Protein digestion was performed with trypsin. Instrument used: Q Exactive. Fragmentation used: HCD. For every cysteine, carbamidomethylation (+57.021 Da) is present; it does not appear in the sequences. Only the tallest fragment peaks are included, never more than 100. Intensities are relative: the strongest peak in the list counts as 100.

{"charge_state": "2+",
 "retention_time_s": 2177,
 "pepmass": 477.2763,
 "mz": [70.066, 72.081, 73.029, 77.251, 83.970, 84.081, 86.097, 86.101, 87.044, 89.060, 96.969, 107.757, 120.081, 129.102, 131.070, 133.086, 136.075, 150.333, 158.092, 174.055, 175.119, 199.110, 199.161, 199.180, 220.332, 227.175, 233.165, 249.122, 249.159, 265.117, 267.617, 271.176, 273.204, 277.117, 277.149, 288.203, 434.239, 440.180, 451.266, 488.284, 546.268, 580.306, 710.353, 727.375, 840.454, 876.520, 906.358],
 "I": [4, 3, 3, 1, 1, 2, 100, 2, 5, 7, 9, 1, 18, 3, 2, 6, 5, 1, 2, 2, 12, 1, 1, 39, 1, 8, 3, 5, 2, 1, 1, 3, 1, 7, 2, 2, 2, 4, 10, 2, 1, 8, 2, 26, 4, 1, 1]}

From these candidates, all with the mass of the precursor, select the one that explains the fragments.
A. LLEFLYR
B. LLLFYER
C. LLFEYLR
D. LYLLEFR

C = LLFEYLR.

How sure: very high, 99%
Peak annotations:
* 175.119 = y1
* 288.203 = y2
* 451.266 = y3
* 580.306 = y4
* 727.375 = y5
* 840.454 = y6
* 227.175 = b2
* 158.092 = y1-NH3
* 271.176 = y2-NH3
* 434.239 = y3-NH3
* 710.353 = y5-NH3
* 199.180 = a2
* 249.122 = FE-CO internal
* 277.117 = FE internal
* 440.180 = FEY internal
* 86.097 = Imm-L/I
* 120.081 = Imm-F
* 136.075 = Imm-Y